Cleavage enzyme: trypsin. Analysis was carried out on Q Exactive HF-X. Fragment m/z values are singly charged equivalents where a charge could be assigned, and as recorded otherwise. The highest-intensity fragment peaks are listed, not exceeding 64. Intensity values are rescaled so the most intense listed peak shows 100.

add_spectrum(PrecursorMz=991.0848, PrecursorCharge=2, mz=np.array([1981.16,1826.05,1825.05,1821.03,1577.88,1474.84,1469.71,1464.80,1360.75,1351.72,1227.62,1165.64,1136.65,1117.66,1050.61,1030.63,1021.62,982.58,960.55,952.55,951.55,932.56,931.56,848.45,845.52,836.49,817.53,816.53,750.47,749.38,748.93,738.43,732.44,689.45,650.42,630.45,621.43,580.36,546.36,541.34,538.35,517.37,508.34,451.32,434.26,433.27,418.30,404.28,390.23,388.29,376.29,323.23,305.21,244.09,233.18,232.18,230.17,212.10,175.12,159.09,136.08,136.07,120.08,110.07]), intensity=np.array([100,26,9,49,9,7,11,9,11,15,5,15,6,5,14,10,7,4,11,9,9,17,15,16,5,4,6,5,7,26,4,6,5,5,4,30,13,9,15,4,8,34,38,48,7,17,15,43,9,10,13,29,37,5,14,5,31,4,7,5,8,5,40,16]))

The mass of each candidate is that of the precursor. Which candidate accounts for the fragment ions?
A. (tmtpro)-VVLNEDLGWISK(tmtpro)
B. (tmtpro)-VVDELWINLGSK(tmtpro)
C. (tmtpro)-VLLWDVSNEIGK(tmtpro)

Answer: C

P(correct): 0.99
Peak annotations: imm W 159.09 | tag ion 305.21 | a1 376.29 | b1 404.28 | y1 451.32 | y2 508.34 | b2 517.37 | y3 621.43 | b3 630.45 | y4 750.47 | b4 816.53 | b5 931.56 | y6 951.55 | y6+i 952.55 | p-NH3²⁺ 982.58 | b6 1030.63 | y7 1050.61 | b7 1117.66 | y8 1165.64 | y9 1351.72 | b9 1360.75 | y10 1464.80 | y11 1577.88 | p 1981.16